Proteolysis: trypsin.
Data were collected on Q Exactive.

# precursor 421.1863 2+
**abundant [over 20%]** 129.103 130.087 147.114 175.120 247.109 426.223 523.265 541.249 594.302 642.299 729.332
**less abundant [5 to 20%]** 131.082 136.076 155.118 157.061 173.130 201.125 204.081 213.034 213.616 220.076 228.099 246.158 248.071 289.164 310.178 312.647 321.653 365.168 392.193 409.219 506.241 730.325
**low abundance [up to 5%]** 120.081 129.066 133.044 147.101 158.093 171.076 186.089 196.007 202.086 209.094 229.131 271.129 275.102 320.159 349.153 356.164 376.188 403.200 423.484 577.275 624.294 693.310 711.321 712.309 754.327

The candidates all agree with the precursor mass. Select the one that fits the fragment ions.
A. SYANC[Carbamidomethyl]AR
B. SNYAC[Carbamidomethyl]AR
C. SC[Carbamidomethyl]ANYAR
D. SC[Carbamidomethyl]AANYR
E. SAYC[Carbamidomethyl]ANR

SC[Carbamidomethyl]ANYAR (C).

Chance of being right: 0.99
Marked peaks: 594.30 [y5], 523.27 [y4], 175.12 [y1], 136.08 [Y immonium], 248.07 [b2], 506.24 [y4-NH3], 409.22 [y3], 220.08 [a2], 246.16 [y2], 392.19 [y3-NH3], 754.33 [y6], 158.09 [y1-NH3], 349.15 [internal ANY], 229.13 [y2-NH3], 577.28 [y5-NH3], 133.04 [C(cam) immonium]